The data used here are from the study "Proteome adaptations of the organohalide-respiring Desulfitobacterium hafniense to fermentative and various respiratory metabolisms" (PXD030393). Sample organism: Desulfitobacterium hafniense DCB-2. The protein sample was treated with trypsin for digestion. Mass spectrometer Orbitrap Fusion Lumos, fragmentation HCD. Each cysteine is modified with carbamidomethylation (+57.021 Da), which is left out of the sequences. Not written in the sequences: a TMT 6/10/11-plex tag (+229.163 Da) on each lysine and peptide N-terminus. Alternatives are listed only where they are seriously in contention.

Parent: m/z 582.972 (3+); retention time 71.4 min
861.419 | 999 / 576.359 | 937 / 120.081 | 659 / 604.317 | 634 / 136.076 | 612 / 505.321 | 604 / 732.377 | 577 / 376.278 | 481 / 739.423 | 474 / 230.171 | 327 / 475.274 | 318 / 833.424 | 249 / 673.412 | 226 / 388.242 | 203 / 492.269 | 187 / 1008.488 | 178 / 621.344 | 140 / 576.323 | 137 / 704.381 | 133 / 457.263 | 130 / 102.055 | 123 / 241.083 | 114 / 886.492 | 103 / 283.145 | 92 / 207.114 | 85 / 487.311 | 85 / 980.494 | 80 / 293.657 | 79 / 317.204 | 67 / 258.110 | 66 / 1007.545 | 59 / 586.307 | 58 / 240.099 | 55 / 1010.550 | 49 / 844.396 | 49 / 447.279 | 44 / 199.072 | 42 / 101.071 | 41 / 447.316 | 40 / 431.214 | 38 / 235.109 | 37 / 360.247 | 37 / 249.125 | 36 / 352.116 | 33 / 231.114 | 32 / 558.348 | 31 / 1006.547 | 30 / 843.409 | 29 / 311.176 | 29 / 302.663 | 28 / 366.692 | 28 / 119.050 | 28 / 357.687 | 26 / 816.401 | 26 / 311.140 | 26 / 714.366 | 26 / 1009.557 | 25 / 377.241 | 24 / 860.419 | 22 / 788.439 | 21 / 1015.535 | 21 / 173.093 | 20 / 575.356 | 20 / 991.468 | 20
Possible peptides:
1) SASEQEFYAEK	confident
Molecular formula: C72[13C]8H121N15[15N]2O26
Calculated monoisotopic mass: 1745.8878 Da
Protein match: Uncharacterized protein (Dhaf_1141, B8FZX6)
Location: 19-29
Protein's organism: Desulfitobacterium hafniense
Precursor neutral mass: 1745.894 Da
Termini: one end was not made by the enzyme
Stretches of unproven order: none
Fragment ions: b6 at 861.42, y3 at 576.36, imm. F at 120.08, b4 at 604.32, imm. Y at 136.08, y2 at 505.32, b5 at 732.38, y1 at 376.28, y4 at 739.42, intact tag at 230.17, b3 at 475.27, a6 at 833.42, b2 at 388.24, b7 at 1008.49, a4 at 576.32, a5 at 704.38, b3-H2O at 457.26, imm. E at 102.06, y5 at 886.49, internal-FY-CO at 283.15, internal-YA-CO at 207.11, y2-H2O at 487.31, a7 at 980.49, b1 at 317.20, internal-EQ at 258.11, b4-H2O at 586.31, internal-EQ-H2O at 240.10, b6-NH3 at 844.40, a3 at 447.28, imm. Q at 101.07, internal-YA at 235.11, a2 at 360.25, y3-H2O at 558.35, b6-H2O at 843.41, internal-FY at 311.14, b5-H2O at 714.37, y6 at 1015.54, b7-NH3 at 991.47